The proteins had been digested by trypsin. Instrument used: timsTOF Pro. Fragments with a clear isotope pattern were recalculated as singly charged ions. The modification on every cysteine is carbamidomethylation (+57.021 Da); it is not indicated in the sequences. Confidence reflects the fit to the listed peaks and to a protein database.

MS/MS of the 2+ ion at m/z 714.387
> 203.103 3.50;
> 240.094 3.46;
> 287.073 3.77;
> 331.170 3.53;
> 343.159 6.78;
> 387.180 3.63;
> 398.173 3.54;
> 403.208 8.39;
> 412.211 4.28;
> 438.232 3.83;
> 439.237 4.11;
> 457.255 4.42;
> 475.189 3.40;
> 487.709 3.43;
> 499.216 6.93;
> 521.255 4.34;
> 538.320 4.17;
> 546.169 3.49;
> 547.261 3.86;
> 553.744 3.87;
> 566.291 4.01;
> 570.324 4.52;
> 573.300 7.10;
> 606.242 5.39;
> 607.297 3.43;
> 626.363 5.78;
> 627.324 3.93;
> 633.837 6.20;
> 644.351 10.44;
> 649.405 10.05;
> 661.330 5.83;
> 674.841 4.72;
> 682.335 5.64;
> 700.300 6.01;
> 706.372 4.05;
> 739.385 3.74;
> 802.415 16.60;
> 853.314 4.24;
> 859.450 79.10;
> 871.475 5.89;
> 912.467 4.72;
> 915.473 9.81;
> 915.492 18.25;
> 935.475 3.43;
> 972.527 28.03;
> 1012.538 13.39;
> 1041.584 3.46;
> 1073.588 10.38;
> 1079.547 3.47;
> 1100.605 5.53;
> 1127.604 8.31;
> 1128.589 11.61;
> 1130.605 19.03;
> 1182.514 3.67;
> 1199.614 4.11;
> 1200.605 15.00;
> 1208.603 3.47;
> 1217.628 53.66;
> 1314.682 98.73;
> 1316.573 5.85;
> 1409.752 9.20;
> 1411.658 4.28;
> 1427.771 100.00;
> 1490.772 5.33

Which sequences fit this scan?
* LPSGTLGSAQLPMR 99%

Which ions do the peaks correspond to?
1427.771 is p; 1314.682 is y13; 859.450 is y8; 1217.628 is y12; 972.527 is y9; 1130.605 is y11; 802.415 is y7; 1200.605 is y12-NH3; 644.351 is y5; 1073.588 is y10; 403.208 is y3; 343.159 is int(PSGT); 626.363 is b7; 912.467 is b10; 1199.614 is y12-H2O; 627.324 is y5-NH3; 438.232 is b5-H2O

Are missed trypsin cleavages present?
It has none.

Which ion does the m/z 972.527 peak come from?
That peak, m/z 972.527, is y9: the last 9 residues (LGSAQLPMR), charge 1+.